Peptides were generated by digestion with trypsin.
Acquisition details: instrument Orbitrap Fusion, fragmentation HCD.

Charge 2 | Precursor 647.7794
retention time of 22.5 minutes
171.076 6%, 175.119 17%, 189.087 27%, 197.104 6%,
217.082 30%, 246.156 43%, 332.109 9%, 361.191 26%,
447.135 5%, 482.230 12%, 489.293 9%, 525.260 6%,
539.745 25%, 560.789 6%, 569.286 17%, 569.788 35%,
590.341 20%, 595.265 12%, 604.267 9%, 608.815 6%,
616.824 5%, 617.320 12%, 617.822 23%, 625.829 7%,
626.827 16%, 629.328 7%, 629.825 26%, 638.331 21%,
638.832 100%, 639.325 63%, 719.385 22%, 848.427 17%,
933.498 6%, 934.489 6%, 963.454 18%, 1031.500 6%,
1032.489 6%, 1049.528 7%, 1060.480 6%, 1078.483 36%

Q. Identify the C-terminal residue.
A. R = arginine.

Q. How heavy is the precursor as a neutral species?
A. 1293.544 Da, which is the difference m/z − 1.00728 multiplied by 2.

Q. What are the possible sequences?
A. SEDDEETKWR
Match confidence: near certain, 99%
Not ruled out: none

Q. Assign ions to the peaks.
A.
y1+	175.119
y3+	489.293
y4+	590.341
y5+	719.385
y6+	848.427
y7+	963.454
y7++	482.230
y8+	1078.483
y8++	539.745
y9++	604.267
b2+	217.082
b3+	332.109
b4+	447.135
y8-H2O+	1060.480
y9-H2O++	595.265
a2+	189.087

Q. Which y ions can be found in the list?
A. y1, y3, y4, y5, y6, y7, y8 and y9.

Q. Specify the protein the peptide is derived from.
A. Prostaglandin E synthase 2 (C24_LOCUS24223, A0A5S9YBA4), residues 165 to 174; the same sequence is also encoded elsewhere (other genes: 2).